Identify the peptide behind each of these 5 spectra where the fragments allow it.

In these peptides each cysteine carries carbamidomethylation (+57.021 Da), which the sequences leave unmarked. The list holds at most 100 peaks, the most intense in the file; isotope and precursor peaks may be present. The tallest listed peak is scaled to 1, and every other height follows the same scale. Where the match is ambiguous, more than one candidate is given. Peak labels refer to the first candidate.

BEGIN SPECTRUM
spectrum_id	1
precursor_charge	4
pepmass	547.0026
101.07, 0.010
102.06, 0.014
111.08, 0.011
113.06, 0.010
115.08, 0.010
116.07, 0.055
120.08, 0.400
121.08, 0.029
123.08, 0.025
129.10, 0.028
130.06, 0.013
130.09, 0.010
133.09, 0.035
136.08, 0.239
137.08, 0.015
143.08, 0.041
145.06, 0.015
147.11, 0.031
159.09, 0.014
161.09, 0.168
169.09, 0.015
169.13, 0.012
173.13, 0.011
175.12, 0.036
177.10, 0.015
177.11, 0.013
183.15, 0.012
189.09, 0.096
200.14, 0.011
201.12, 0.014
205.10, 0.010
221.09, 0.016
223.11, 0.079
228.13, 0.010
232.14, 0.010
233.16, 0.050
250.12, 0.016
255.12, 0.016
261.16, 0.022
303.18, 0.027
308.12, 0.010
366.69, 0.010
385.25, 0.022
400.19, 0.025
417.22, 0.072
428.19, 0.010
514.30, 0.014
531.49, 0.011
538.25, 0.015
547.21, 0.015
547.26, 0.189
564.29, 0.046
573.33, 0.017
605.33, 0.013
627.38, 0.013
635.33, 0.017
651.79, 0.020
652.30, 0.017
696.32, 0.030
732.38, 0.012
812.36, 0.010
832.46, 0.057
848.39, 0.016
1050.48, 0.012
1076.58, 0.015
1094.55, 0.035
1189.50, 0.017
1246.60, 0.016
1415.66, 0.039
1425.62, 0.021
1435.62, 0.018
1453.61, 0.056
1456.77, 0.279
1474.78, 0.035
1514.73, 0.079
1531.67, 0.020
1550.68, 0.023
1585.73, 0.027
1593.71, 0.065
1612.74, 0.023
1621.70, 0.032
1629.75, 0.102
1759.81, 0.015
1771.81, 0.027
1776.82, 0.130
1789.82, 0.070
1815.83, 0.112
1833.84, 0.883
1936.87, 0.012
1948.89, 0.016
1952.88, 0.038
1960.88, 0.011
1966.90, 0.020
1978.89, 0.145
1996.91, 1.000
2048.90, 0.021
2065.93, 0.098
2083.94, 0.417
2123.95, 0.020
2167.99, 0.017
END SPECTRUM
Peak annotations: -
Top candidate: unidentified

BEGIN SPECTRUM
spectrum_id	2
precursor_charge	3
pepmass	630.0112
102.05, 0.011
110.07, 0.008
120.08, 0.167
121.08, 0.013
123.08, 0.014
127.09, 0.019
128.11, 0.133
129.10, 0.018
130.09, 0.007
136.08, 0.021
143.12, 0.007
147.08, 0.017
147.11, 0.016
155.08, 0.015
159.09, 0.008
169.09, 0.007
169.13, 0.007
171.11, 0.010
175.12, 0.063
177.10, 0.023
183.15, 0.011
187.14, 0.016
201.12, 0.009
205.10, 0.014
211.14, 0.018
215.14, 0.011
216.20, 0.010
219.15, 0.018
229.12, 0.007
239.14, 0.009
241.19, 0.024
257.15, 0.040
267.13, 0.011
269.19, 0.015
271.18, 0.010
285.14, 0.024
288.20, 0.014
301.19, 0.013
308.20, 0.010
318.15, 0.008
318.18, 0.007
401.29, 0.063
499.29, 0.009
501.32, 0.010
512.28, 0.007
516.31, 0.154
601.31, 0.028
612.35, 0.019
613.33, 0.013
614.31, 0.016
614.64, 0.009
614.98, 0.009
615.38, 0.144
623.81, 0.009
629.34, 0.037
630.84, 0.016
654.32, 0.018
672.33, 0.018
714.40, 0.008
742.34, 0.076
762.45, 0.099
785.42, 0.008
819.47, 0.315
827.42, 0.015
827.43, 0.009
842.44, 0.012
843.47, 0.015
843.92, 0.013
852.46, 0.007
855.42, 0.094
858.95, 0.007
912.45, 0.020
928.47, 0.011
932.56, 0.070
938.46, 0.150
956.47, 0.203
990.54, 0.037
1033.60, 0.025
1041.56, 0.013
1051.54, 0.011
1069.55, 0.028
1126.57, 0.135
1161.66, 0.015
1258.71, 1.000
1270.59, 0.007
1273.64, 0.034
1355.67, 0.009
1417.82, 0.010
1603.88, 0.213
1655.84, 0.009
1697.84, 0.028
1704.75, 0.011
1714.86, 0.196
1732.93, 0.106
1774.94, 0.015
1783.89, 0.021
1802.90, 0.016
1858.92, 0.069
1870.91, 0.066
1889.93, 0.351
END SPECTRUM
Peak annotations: y1 +R at 175.12 | y2 +L at 288.20 | y3 +L at 401.29 | y4 +D at 516.31 | y5 +V at 615.38 | y5^2 at 308.20 | y6 +F at 762.45 | y7 +G at 819.47 | y8 +L at 932.56 | y9 +T at 1033.60 | y12 +RDI at 1417.82 | y14 +GE at 1603.88 | y15 +E at 1732.93 | b2 +[+42.0106]-LE at 285.14 | b6 at 742.34 | b7 +I at 855.42 | b8 +T at 956.47 | b9 +L at 1069.55 | b10 +G at 1126.57 | b11 +F at 1273.64 | y2-NH3 at 271.18 | y4-NH3 at 499.29 | b2-H2O at 267.13 | b8-H2O at 938.46 | b9-H2O at 1051.54 | b12-NH3 at 1355.67 | a1 at 128.11 | a2 at 257.15 | a7 at 827.42 | a8 at 928.47 | a9 at 1041.56 | internal LG-CO at 143.12 | internal LG at 171.11 | internal GF-CO at 177.10 | internal IT-CO at 187.14 | internal DI-CO at 201.12 | internal GF at 205.10 | internal IT at 215.14 | internal DI at 229.12 | internal LGF at 318.18 | immonium E at 102.05 | immonium F at 120.08 | immonium F M+1 at 121.08
Top candidate: [+42.0106]-LEGERDITLGFVDLLR - 0.85

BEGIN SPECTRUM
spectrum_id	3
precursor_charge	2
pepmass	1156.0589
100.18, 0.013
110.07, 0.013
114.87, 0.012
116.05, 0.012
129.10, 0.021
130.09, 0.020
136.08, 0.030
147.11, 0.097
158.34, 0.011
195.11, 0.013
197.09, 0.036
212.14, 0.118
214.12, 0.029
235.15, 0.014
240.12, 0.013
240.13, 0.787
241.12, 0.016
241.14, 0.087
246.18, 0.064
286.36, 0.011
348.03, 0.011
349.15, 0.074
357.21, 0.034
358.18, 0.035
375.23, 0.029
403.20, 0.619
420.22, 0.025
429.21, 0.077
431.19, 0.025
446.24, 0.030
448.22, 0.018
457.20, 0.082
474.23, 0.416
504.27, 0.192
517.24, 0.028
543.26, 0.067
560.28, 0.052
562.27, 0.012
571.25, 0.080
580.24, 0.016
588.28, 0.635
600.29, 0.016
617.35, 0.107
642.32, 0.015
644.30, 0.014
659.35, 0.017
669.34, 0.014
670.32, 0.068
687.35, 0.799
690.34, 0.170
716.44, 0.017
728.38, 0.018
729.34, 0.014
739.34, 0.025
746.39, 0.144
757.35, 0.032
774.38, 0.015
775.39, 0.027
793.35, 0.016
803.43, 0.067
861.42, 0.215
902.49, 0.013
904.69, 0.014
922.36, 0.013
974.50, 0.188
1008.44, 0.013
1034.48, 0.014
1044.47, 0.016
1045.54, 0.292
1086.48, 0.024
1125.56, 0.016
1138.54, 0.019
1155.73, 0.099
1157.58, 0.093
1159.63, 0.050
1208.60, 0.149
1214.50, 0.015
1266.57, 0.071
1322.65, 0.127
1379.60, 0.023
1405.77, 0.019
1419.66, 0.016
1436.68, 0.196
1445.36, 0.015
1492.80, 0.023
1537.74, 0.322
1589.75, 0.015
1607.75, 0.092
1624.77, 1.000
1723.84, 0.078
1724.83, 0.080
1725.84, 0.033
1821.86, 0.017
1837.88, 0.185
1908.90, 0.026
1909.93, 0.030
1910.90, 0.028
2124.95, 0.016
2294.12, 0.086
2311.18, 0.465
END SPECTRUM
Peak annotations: y1 +K at 147.11 | y2 +V at 246.18 | y3 +E at 375.23 | y4 +E at 504.27 | y5 +I at 617.35 | y6 +E at 746.39 | y7 +D at 861.42 | y8 +L at 974.50 | y9 +A at 1045.54 | y10 +Y at 1208.60 | y11 +N at 1322.65 | y12 +N at 1436.68 | y13 +T at 1537.74 | y14 +S at 1624.77 | y15 +V at 1723.84 | y16 +N at 1837.88 | y17 +A at 1908.90 | b2 +[+26.0157]-VN at 240.13 | b3 +Y at 403.20 | b4 +A at 474.23 | b5 +N at 588.28 | b6 +V at 687.35 | b7 +S at 774.38 | b11 at 1266.57 | y1-H2O at 129.10 | y1-NH3 at 130.09 | y3-H2O at 357.21 | y6-H2O at 728.38 | y12-NH3 at 1419.66 | y14-NH3 at 1607.75 | b4-NH3 at 457.20 | b5-NH3 at 571.25 | b6-H2O at 669.34 | b6-NH3 at 670.32 | b7-NH3 at 757.35 | b10-NH3 at 1086.48 | a2 at 212.14 | a4 at 446.24 | a5 at 560.28 | a6 at 659.35 | internal NV at 214.12 | internal NYA at 349.15 | internal YANV at 448.22 | immonium Y at 136.08 | b2 M+1 at 241.14
Top candidate: [+26.0157]-VNYANVSTNNYALDEIEEVK - 0.70

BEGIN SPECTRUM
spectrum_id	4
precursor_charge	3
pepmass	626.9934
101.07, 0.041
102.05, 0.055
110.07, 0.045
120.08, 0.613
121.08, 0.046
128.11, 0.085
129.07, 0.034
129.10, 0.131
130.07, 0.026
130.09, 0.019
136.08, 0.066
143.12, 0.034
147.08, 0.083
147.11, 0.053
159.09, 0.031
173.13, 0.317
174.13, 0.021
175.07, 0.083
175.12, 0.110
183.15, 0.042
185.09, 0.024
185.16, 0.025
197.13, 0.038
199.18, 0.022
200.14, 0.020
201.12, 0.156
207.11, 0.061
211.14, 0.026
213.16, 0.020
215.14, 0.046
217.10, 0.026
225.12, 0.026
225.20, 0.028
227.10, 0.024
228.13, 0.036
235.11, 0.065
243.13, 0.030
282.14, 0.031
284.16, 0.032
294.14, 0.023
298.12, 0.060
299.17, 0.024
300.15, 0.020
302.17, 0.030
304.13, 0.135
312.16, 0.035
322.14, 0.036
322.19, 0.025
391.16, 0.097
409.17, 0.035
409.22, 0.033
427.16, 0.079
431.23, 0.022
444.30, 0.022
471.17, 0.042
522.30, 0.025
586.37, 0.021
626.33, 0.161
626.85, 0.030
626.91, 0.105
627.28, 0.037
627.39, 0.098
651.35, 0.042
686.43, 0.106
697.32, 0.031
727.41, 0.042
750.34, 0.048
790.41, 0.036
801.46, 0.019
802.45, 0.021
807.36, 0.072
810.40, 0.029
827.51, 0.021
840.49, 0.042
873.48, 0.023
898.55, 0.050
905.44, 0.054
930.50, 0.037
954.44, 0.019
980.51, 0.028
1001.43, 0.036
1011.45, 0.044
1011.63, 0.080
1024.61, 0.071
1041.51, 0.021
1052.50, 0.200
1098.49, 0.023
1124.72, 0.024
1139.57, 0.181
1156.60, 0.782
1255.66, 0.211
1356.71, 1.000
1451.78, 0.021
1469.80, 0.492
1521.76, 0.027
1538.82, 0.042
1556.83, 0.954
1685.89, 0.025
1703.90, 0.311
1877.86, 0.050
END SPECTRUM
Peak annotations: y1 +R at 175.12 | y3 +IR at 444.30 | y5 +LE at 686.43 | y6 +D at 801.46 | y7 +E at 930.50 | y9 +PE at 1156.60 | y10 +V at 1255.66 | y11 +T at 1356.71 | y12 +I at 1469.80 | y13 +S at 1556.83 | y14 +F at 1703.90 | b2 +SS at 175.07 | b3 +F at 322.14 | b4 +S at 409.17 | y9-NH3 at 1139.57 | y12-H2O at 1451.78 | y13-H2O at 1538.82 | y14-H2O at 1685.89 | b3-H2O at 304.13 | b4-H2O at 391.16 | a2 at 147.08 | a3 at 294.14 | internal SI-CO at 173.13 | internal VP at 197.13 | internal SI at 201.12 | internal SF-CO at 207.11 | internal IT at 215.14 | internal SF-H2O at 217.10 | internal LE-H2O at 225.12 | internal PE at 227.10 | internal SF at 235.11 | internal LE at 243.13 | internal SIT-H2O at 284.16 | internal SIT at 302.17 | internal PEED at 471.17 | immonium E at 102.05 | immonium F at 120.08 | immonium F M+1 at 121.08 | internal SI-CO M+1 at 174.13
Top candidate: SSFSITVPEEDLEIRR isolated at M+1 - 0.99

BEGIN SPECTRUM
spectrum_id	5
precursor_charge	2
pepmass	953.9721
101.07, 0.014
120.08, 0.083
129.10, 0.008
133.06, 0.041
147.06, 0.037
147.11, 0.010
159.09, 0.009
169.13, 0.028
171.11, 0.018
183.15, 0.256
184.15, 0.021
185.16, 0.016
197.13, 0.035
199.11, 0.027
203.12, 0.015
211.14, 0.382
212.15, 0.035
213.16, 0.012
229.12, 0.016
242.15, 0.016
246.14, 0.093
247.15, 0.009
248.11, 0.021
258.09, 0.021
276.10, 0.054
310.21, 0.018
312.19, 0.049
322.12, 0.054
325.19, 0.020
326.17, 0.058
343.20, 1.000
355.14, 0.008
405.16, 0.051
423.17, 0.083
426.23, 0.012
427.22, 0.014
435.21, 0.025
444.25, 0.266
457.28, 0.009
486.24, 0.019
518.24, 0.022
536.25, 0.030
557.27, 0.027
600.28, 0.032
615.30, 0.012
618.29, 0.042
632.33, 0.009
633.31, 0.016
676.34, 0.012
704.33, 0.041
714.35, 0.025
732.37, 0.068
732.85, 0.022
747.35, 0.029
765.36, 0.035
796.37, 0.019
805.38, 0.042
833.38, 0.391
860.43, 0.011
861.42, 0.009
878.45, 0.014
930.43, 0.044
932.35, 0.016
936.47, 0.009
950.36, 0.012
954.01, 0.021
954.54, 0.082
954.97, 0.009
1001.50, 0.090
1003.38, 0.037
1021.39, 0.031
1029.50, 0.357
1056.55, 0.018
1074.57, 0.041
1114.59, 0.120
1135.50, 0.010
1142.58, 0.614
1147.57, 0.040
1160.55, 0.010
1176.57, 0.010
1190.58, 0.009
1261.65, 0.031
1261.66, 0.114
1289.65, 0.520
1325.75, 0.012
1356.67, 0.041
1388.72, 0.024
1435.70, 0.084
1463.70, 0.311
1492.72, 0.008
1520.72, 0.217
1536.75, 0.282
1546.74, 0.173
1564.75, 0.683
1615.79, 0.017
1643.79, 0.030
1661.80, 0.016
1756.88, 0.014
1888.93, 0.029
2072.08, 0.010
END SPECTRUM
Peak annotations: -
Top candidate: unassigned

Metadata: The biological material was derived from Nicotiana benthamiana. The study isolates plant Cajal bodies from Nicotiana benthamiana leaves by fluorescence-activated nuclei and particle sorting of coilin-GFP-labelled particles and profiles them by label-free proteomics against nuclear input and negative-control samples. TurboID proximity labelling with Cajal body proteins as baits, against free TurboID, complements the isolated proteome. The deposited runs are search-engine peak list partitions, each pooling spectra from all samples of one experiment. The digestion used trypsin. Fragments with a clear isotope pattern were recalculated as singly charged ions.